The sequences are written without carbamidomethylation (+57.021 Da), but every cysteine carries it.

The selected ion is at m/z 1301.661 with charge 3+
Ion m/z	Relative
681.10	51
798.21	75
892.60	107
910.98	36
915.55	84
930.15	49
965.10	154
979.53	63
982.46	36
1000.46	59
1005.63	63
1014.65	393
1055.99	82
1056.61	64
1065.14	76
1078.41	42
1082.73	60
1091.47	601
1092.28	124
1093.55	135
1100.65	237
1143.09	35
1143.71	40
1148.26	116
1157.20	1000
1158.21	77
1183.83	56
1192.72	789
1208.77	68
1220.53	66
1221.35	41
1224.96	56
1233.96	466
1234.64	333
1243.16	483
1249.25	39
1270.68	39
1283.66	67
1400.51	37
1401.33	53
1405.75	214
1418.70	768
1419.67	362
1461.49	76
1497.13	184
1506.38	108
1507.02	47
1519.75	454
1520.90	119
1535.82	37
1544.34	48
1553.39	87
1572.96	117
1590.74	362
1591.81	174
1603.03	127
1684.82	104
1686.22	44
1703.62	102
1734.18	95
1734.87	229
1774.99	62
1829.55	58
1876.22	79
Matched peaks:
892.60 y8+
979.53 y9+ +S
1093.55 y10+ +N
1418.70 y13+ +PID
1519.75 y14+ +T
1590.74 y15+ +A
1774.99 y17+ +AI
1220.53 y23++
1249.25 y24++ +G
1461.49 y28++
1553.39 y30++ +LA
1603.03 y31++ +V
982.46 b10+
915.55 b18++
965.10 b19++ +V
1014.65 b20++ +V
1065.14 b21++ +T
1100.65 b22++ +A
1157.20 b23++ +I
1192.72 b24++ +A
1243.16 b25++ +T
1405.75 b28++ +PID
1506.38 b30++ +NS
1684.82 b33++ +PFI
1734.87 b34++ +V
1143.09 y22-H2O++
1544.34 y30-H2O++
1005.63 b20-H2O++
1055.99 b21-H2O++
1091.47 b22-H2O++
1148.26 b23-H2O++
1497.13 y29++ or b30-H2O++
1419.67 y13+ isotope
1520.90 y14+ isotope
1591.81 y15+ isotope
Peptide: (ac)-AGAQESLVLAGVMHGHNDVVTAIATPIDNSPFIVSSSR
Est. probability: 99%
Mods: acetylation on the N-terminus
Elemental formula: C169H272N48O56S
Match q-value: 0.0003
Protein match: Small ribosomal subunit protein RACK1z (RACK1A, P49027)
Protein positions: 2-39
Taxon: Oryza sativa
Precursor neutral mass: 3901.961 Da
Order taken from the database: A1-L7, L9-A10, G11-H14, H16-D18, P26-D28, P31-I33, S35-R38

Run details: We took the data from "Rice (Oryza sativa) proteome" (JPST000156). The sample was sourced from Oryza sativa. Sample details: material: undifferentiated cultured cells; extract: tryptic digest. The peptides result from digestion with trypsin. Instrument for these spectra: LTQ Orbitrap. Low-resolution MS/MS; allow 0.5 m/z on fragment masses.